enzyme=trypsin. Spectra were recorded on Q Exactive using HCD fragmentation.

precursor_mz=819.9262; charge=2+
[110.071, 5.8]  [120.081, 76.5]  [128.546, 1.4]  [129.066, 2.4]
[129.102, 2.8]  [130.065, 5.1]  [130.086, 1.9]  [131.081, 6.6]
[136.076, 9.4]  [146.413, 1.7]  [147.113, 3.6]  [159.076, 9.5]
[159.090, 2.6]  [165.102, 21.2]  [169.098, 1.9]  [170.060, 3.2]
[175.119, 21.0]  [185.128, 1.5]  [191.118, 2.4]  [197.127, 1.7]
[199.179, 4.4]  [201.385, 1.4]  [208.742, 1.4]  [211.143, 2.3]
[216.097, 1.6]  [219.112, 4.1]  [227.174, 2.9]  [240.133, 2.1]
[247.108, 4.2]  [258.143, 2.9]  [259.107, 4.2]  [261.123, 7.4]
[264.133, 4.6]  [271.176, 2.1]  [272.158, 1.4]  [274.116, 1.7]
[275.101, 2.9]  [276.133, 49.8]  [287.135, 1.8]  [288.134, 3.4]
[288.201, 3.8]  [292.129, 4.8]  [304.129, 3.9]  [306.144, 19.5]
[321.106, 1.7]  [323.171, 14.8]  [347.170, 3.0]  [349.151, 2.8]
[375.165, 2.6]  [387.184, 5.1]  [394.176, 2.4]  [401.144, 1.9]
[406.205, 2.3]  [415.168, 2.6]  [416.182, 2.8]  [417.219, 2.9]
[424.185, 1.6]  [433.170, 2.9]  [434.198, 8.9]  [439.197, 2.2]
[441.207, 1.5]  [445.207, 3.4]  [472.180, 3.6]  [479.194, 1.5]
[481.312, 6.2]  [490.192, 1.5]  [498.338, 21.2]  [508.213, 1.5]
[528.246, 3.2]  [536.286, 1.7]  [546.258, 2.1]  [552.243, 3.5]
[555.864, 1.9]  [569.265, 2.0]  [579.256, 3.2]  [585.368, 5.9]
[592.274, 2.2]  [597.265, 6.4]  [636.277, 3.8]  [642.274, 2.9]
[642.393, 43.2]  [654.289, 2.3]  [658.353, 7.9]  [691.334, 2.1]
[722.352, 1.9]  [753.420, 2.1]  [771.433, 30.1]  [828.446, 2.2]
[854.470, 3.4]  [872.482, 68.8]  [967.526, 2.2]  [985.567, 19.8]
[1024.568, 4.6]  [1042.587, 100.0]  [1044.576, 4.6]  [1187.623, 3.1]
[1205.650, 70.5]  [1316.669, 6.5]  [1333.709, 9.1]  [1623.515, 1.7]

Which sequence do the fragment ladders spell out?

The precursor appears at m/z 819.9262 with charge 2+; its neutral mass is 1637.838 Da.

The y series is read from the C-terminus and starts from water plus a proton (19.018):
y1 175.119: +156.101 = R
y2 288.201: +113.082 = L/I
y4 498.338: +210.137 = tentatively L/I + P, order unknown
y5 585.368: +87.030 = S
y6 642.393: +57.025 = G
y7 771.433: +129.040 = E
y8 872.482: +101.049 = T
y9 985.567: +113.085 = L/I
y10 1042.587: +57.020 = G
y11 1205.650: +163.063 = Y
y12 1333.709: +128.059 = Q
Going from the last y ion to the whole peptide (MH+): 305.14 = unidentified residues

Reading from the N-terminal end, the b series starts at a proton (1.007):
b2 159.076: +158.069 = tentatively A + S, or G + T, order unknown
b3 306.144: +147.068 = F
b4 434.198: +128.054 = Q
b5 597.265: +163.067 = Y
b6 654.289: +57.024 = G

These steps get as far as {158.069}FQYGLTEGS{210.137}LR, leaving the gaps open. I and L are not distinguished.

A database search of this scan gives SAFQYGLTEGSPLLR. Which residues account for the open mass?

Gap 158.069 -> SA (158.069)
Gap 210.137 -> PL (210.137)
Peptide mass: 1637.841 Da (calculated).

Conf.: 99%
Peak identities: immonium F (120.081), a2 (131.081), immonium Y (136.076), b2 (159.076), y1 (175.119), AF-CO internal (191.118), LL-CO internal (199.179), PL internal (211.143), AF internal (219.112), LL internal (227.174), QY-CO internal (264.133), y2-NH3 (271.176), GLT internal (272.158), FQ internal (276.133), b3-H2O (288.134), y2 (288.201), QY internal (292.129), b3 (306.144), AFQ internal (347.170), QYG internal (349.151), a4 (406.205), b4 (434.198), FQY internal (439.197), y4-NH3 (481.312), y4 (498.338), b5-H2O (579.256), y5 (585.368), b5 (597.265), b6-H2O (636.277), y6 (642.393), b6 (654.289), y12-H2O++ (658.353), y7-H2O (753.420), y7 (771.433), y8-H2O (854.470), y8 (872.482), y9 (985.567), y10-H2O (1024.568), y10 (1042.587), y11 (1205.650), y12 (1333.709)